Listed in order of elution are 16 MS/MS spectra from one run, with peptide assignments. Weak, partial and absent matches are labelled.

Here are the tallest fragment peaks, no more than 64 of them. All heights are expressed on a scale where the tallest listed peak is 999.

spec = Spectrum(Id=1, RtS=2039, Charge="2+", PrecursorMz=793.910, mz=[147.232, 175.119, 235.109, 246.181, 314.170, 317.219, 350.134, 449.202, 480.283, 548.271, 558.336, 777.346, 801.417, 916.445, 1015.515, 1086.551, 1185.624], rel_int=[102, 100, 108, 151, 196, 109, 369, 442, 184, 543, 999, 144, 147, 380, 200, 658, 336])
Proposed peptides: {"GTGSVVAVDQDPK[+57.0215]TR": "70%"}
Matched peaks: y1 = 175.12, y4 = 558.34, y6 = 801.42, y7 = 916.45, y8 = 1015.52, y9 = 1086.55, y10 = 1185.62

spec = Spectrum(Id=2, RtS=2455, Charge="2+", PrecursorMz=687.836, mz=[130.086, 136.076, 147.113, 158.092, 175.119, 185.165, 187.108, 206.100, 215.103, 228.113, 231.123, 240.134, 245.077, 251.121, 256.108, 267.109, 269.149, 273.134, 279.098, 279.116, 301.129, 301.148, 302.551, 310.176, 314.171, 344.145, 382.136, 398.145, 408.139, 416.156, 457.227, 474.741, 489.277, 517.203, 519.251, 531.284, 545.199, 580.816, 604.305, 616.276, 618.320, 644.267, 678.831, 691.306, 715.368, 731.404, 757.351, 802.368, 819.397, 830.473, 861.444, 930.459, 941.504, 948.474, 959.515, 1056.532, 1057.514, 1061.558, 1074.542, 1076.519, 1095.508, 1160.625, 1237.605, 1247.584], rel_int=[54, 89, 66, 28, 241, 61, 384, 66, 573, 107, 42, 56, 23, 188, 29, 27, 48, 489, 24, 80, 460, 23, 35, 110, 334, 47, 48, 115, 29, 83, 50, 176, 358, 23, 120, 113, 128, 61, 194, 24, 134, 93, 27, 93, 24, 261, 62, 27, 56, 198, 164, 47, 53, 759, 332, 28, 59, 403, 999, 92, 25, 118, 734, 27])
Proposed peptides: {"HYDEVLVSQQ[+0.9840]R": "60%", "HYDEVLVSQ[+0.9840]QR": "40%"}
The peaks do not settle the modification site.
Matched peaks (top candidate): Y immonium = 136.08, y1-NH3 = 158.09, y1 = 175.12, int(VS) = 187.11, int(DE) = 245.08, a2 = 273.13, int(YD) = 279.10, b2 = 301.13, y5-NH3++ = 301.15, int(DEV) = 344.15, b3-H2O = 398.15, int(YDE) = 408.14, b3 = 416.16, int(DEVL) = 457.23, a4 = 517.20, y4 = 519.25, b4 = 545.20, a5 = 616.28, y5 = 618.32, b5 = 644.27, parent-H2O++ = 678.83, y6 = 731.40, b6 = 757.35, y7 = 830.47, y8-H2O = 941.50, y8 = 959.52, y9-H2O = 1056.53, y9-NH3 = 1057.51, y9 = 1074.54, y10 = 1237.61

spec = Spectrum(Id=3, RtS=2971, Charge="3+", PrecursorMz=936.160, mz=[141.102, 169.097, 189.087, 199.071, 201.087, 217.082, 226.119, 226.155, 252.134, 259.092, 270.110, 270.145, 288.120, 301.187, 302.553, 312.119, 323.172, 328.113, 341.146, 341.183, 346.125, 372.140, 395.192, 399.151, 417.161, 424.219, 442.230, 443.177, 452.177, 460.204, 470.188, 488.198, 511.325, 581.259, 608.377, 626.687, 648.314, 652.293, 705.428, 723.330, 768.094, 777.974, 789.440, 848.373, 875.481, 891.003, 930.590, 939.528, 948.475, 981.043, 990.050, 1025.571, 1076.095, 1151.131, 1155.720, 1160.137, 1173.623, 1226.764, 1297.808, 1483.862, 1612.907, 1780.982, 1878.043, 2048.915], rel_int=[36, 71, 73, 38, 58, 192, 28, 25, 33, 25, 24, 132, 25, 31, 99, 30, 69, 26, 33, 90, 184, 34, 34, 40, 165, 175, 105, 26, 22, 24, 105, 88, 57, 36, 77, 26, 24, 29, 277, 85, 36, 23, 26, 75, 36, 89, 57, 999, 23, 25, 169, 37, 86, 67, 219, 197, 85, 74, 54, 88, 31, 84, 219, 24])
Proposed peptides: {"SEEAAPATATPPAEGEAAPKPKPPPIGPK": "99%"}
Matched peaks: int(AP-CO) = 141.10, int(AP) = 169.10, a2 = 189.09, b2-H2O = 199.07, int(EA) = 201.09, b2 = 217.08, y2-H2O = 226.16, int(PAT-H2O) = 252.13, int(EE) = 259.09, int(PAT) = 270.15, y3 = 301.19, b3-H2O = 328.11, int(APAT) = 341.18, b3 = 346.13, int(PPAE) = 395.19, b4-H2O = 399.15, b4 = 417.16, int(PATAT) = 442.23, a5 = 460.20, b5-H2O = 470.19, b5 = 488.20, y5 = 511.33, int(PPAEGE) = 581.26, y6 = 608.38, y7 = 705.43, y18++ = 891.00, y19++ = 939.53, y20-H2O++ = 981.04, y20++ = 990.05, y21++ = 1025.57, y22++ = 1076.10, y24-H2O++ = 1151.13, y11 = 1155.72, y24++ = 1160.14, y12 = 1226.76, y13 = 1297.81, y15 = 1483.86, y16 = 1612.91, y18 = 1780.98, y19 = 1878.04

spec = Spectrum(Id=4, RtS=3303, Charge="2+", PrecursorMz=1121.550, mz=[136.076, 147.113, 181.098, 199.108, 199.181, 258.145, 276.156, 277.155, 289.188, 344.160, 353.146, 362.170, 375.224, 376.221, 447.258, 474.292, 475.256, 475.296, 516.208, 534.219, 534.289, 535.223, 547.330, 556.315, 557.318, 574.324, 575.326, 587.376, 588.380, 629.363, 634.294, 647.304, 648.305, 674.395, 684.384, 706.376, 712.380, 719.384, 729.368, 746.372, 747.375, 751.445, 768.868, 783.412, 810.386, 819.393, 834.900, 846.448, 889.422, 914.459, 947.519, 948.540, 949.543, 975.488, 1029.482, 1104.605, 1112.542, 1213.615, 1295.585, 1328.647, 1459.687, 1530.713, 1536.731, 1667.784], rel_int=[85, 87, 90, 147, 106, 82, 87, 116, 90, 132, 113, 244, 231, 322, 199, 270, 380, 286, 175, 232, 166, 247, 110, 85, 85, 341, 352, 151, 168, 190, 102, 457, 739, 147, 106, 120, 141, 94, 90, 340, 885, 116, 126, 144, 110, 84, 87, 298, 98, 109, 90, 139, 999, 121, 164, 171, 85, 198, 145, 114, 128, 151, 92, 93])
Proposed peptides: no peptide assigned

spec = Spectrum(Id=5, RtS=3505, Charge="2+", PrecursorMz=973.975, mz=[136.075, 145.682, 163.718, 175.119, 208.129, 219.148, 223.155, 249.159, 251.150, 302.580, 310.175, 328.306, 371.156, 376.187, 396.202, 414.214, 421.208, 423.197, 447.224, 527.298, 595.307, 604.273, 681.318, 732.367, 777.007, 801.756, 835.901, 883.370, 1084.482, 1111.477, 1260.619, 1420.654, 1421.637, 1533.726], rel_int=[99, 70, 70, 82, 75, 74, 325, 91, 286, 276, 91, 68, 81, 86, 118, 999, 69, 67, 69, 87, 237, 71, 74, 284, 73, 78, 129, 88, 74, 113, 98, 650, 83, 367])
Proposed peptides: {"YLHIC[+57.0215]ANETIHGVEYK": "90%"}
Matched peaks: Y immonium = 136.08, int(LH-CO) = 223.16, a2 = 249.16, int(LH) = 251.15, y2 = 310.18, b3-H2O = 396.20, b3 = 414.21, y3-H2O = 421.21, int(HGVE) = 423.20, b4 = 527.30, y5 = 595.31, y6 = 732.37, y14++ = 835.90, b9-H2O = 1084.48, y11 = 1260.62, y12 = 1420.65, y13 = 1533.73

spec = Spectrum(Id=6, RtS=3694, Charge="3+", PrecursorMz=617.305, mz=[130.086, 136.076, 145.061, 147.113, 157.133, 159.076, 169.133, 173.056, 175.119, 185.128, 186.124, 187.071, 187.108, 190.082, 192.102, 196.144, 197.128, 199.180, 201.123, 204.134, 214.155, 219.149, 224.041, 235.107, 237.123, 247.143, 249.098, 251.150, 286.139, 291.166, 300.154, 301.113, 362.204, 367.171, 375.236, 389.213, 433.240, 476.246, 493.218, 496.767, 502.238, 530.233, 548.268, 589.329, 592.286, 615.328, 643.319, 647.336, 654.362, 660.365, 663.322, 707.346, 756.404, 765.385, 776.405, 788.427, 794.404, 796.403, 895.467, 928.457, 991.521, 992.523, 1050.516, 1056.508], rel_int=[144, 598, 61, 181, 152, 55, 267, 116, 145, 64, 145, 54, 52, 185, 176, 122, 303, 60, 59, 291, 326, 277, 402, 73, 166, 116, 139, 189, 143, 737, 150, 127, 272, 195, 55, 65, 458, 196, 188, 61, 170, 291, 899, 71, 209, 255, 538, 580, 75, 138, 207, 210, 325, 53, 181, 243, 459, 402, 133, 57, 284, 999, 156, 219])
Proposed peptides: {"YTQHLIN[+0.9840]GQFVDAASGK": "95%"}
Matched peaks: y1-NH3 = 130.09, Y immonium = 136.08, int(SG) = 145.06, y1 = 147.11, int(AS) = 159.08, int(N[+0.9840]G) = 173.06, y2-H2O = 186.12, int(DA) = 187.07, y2-NH3 = 187.11, y2 = 204.13, int(FV-CO) = 219.15, a2 = 237.12, int(FV) = 247.14, int(HL) = 251.15, int(IN[+0.9840]G) = 286.14, y3 = 291.17, int(N[+0.9840]GQ) = 301.11, y4 = 362.20, int(TQH) = 367.17, y5 = 433.24, a4 = 502.24, b4 = 530.23, y6 = 548.27, a5 = 615.33, b5 = 643.32, y7 = 647.34, b6 = 756.40, y8 = 794.40, b8 = 928.46, b9 = 1056.51

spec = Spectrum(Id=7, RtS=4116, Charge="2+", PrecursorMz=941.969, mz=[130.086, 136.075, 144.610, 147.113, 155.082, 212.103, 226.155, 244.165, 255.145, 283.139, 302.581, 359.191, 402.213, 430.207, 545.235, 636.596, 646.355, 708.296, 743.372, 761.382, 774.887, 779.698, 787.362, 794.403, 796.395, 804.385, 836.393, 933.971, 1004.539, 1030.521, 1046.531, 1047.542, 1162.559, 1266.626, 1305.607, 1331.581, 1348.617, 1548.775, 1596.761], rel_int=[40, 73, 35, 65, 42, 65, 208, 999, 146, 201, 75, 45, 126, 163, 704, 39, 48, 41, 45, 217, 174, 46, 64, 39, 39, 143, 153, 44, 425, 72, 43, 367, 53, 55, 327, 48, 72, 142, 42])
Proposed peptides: {"K[+43.0058]YPGGAFDPLGYSKDPK": "70%", "KYPGGAFDPLGYSK[+43.0058]DPK": "15%"}
The peaks do not settle the modification site.
Matched peaks (top candidate): y1-NH3 = 130.09, Y immonium = 136.08, y1 = 147.11, int(PGG) = 212.10, y2-H2O = 226.16, y2 = 244.17, int(PGGA) = 283.14, y3 = 359.19, int(PGGAF) = 430.21, int(PGGAFD) = 545.24, int(PLGYSK) = 646.36, y15++ = 774.89, y7 = 794.40, y9 = 1004.54, y11 = 1266.63, y15 = 1548.78

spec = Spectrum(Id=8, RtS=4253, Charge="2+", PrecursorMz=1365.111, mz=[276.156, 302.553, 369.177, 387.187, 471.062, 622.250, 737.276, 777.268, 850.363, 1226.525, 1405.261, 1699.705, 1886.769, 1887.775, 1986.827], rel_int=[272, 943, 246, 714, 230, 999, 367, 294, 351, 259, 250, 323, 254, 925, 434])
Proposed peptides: {"IGDTINQVGMGYDHNYVLDC[+57.0215]GEEK with an M+2 precursor": "90%"}
Matched peaks: y2 = 276.16, b4-H2O = 369.18, b4 = 387.19, y5 = 622.25, y6 = 737.28, y7 = 850.36, y10 = 1226.53, y16 = 1886.77, y16 iso1 = 1887.78

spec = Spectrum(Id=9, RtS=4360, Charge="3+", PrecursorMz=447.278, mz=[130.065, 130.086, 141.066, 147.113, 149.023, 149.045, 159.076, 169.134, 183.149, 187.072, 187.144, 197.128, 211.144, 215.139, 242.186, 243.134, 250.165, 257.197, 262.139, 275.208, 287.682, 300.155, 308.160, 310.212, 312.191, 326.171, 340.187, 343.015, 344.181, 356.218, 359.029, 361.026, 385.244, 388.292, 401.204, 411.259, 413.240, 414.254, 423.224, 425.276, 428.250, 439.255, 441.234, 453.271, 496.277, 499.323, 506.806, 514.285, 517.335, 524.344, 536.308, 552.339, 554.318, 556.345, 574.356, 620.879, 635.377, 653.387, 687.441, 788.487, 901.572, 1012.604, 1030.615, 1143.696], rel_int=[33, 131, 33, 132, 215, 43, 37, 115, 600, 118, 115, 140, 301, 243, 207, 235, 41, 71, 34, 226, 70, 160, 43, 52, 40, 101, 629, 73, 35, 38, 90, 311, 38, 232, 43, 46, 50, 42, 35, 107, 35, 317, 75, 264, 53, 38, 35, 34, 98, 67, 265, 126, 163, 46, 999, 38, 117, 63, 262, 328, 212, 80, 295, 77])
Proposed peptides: {"VPIE[+14.0157]VTIGELKK": "50%"}
Matched peaks: y1-NH3 = 130.09, y1 = 147.11, int(GE-CO) = 159.08, a2 = 169.13, int(PI-CO) = 183.15, int(GE) = 187.07, int(TI-CO) = 187.14, b2 = 197.13, int(PI) = 211.14, int(TI) = 215.14, int(LK) = 242.19, int(E[+14.0157]V) = 243.13, y4-H2O++ = 250.17, y2-H2O = 257.20, y2 = 275.21, y5++ = 287.68, int(IGE) = 300.16, b3 = 310.21, int(E[+14.0157]VT-H2O) = 326.17, int(E[+14.0157]VT) = 344.18, int(IE[+14.0157]V) = 356.22, y3 = 388.29, int(TIGE) = 401.20, int(IGEL) = 413.24, y11+++ = 414.25, a4 = 425.28, int(GELK) = 428.25, b4 = 453.27, y4-H2O = 499.32, y9-H2O++ = 506.81, y4 = 517.34, a5 = 524.34, b5 = 552.34, int(PIE[+14.0157]VT) = 554.32, y5-H2O = 556.35, y5 = 574.36, y11++ = 620.88, b6-H2O = 635.38, b6 = 653.39, y6 = 687.44, y7 = 788.49, y9-H2O = 1012.60, y9 = 1030.62, y10 = 1143.70

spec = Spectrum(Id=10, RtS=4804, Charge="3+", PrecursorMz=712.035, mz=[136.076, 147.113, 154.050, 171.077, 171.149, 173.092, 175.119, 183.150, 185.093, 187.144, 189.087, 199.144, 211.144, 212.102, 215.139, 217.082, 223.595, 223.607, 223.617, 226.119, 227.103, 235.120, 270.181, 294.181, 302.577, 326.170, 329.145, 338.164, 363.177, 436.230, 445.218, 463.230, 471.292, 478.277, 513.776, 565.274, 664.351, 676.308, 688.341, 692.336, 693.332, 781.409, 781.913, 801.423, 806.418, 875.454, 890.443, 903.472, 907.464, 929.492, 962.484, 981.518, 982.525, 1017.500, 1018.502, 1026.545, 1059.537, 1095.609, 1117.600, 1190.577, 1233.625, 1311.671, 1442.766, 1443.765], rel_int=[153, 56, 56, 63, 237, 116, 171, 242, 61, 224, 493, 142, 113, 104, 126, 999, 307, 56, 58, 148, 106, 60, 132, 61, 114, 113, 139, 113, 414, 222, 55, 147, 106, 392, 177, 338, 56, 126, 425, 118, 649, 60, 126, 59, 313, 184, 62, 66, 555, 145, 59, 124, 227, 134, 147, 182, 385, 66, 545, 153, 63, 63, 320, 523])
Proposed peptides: {"SEIPQHPLDPLTIQEFNR": "99%"}
Matched peaks: y1 = 175.12, int(IP-CO) = 183.15, int(LT-CO) = 187.14, a2 = 189.09, int(IP) = 211.14, int(LT) = 215.14, b2 = 217.08, int(PQ) = 226.12, int(HP) = 235.12, int(PLD) = 326.17, int(PQH) = 363.18, y3 = 436.23, int(HPLD) = 463.23, y4 = 565.27, y11-H2O++ = 664.35, y5-NH3 = 676.31, int(PQHPLD) = 688.34, b6 = 692.34, y5 = 693.33, y13-H2O++ = 781.41, y6 = 806.42, y7-NH3 = 890.44, y7 = 907.46, b9 = 1017.50, b9 iso1 = 1018.50, y9 = 1117.60, y12 = 1442.77, y12 iso1 = 1443.77

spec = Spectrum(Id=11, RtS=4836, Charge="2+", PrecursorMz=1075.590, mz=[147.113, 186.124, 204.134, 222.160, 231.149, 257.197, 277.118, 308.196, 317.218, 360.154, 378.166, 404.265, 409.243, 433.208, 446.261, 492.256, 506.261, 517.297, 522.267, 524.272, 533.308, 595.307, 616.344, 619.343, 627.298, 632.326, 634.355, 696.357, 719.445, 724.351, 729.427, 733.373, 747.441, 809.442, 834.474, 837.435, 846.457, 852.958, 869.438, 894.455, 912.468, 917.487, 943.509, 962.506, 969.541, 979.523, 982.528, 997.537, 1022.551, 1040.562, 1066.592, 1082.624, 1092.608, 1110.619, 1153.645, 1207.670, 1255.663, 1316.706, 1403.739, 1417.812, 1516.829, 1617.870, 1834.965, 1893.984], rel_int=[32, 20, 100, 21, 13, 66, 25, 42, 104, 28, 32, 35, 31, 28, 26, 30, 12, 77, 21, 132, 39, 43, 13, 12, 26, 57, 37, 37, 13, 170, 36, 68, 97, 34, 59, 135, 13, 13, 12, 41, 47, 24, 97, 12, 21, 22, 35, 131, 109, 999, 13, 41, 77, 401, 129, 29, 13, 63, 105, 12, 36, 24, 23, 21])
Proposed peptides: unidentified

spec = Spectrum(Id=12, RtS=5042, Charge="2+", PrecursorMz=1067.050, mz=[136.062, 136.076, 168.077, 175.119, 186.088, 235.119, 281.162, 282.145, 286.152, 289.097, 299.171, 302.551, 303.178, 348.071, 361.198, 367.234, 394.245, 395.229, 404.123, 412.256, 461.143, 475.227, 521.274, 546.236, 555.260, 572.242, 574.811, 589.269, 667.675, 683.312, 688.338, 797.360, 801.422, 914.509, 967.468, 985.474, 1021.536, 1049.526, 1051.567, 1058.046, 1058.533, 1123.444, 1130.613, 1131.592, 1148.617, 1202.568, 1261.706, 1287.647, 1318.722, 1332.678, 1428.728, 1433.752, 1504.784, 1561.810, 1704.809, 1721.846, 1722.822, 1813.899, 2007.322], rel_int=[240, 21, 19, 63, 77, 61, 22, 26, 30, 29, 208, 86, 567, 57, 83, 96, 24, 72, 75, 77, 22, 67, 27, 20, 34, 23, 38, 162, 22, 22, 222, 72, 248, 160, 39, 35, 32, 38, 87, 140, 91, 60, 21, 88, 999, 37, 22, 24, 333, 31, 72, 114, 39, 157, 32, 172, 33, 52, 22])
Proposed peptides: no confident match

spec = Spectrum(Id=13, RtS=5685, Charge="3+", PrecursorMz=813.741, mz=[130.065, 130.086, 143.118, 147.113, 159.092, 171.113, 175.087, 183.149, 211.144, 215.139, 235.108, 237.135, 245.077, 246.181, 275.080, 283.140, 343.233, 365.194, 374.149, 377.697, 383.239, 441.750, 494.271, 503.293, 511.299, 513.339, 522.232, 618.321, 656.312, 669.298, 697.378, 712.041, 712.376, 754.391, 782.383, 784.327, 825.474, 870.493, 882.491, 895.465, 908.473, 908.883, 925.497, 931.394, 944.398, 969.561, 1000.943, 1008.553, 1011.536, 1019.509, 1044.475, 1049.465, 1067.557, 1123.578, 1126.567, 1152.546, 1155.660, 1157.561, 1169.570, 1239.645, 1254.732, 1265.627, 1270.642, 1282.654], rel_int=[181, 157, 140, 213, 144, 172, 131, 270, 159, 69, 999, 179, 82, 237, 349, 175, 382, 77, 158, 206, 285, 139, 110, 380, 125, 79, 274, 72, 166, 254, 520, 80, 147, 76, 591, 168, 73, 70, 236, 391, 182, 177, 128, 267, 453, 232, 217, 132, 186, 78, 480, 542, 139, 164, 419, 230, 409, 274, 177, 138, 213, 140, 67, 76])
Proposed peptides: unassigned

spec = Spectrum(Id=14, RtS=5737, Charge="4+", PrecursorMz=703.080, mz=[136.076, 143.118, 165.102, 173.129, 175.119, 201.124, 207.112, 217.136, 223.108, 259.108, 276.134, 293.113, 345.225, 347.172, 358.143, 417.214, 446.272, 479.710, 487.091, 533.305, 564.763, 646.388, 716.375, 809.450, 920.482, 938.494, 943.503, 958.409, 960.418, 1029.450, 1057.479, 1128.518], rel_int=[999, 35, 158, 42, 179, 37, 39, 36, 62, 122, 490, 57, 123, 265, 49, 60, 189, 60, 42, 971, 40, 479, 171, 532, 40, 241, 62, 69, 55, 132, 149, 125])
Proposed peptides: {"FQAPMEAGTHYAVMSSYEYLSTGLR": "90%"}
Matched peaks: Y immonium = 136.08, int(LS-CO) = 173.13, y1 = 175.12, int(LS) = 201.12, b2-NH3 = 259.11, b2 = 276.13, int(YE) = 293.11, y3 = 345.23, b3 = 347.17, int(PME) = 358.14, y4 = 446.27, y5 = 533.31, y6 = 646.39, y7 = 809.45, y8-H2O = 920.48, y8 = 938.49

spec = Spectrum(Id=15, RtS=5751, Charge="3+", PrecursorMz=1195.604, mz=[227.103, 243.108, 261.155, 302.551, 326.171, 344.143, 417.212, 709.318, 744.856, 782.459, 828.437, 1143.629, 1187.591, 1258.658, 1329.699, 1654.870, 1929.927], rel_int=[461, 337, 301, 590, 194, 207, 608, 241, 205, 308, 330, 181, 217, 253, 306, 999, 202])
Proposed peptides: {"NQEPHTNGPVLDDVLLADPEVADAIENEKVVNK with an M+2 precursor": "90%"}
Matched peaks: int(EP) = 227.10, b2 = 243.11, y2 = 261.16, int(PEV) = 326.17, int(LDD) = 344.14, b13++ = 709.32, y10 = 1143.63, y11 = 1258.66, y12 = 1329.70, y15 = 1654.87

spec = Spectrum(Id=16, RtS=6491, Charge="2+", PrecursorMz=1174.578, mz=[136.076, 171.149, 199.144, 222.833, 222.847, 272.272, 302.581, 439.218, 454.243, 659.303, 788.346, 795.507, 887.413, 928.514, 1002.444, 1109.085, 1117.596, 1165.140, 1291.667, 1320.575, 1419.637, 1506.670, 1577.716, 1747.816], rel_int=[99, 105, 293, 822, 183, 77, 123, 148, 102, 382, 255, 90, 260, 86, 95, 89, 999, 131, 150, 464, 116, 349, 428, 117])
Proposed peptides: unknown

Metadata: The biological material was derived from Cajanus cajan. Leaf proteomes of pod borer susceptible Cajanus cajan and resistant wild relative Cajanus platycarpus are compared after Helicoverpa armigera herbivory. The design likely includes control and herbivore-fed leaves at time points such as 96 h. Sample conditions: material: leaf. Digested with trypsin. MS used: Q Exactive HF.